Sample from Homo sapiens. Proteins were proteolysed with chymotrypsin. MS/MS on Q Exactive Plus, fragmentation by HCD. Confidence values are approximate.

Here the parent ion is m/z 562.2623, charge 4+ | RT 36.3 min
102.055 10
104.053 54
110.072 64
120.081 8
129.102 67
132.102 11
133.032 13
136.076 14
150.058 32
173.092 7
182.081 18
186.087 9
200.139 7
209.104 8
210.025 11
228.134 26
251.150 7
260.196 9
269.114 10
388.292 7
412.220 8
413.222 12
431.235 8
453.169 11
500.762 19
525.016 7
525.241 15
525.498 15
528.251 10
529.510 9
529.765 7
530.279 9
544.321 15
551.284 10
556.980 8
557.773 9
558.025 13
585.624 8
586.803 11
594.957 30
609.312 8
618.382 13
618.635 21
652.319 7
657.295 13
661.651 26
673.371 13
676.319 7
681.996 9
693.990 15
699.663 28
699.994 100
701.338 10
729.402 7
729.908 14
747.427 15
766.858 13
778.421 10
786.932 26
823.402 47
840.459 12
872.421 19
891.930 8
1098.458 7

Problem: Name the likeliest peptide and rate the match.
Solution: ANARDESKKTANDMIHAENM, 99%

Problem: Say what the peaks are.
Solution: {"150.058": "y_1", "186.087": "b_2", "413.222": "b_4", "528.251": "b_5", "657.295": "b_6", "872.421": "b_8", "500.762": "b_9 2+", "551.284": "b_10 2+", "586.803": "b_11 2+", "701.338": "b_13 2+", "766.858": "b_14 2+", "823.402": "b_15 2+", "891.930": "b_16 2+", "594.957": "b_16 3+", "618.635": "b_17 3+", "661.651": "b_18 3+", "699.663": "b_19 3+", "173.092": "int(TA)", "209.104": "int(HA)", "251.150": "int(IH)", "102.055": "immonium E", "104.053": "immonium M", "110.072": "immonium H"}

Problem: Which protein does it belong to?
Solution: Moesin (MSN, P26038), residues 530 to 549.

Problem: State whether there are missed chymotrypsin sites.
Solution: No missed sites.

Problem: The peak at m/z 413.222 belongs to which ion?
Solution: The peak at m/z 413.222 is assigned to b_4, which represents the first 4 residues (ANAR), charge 1+.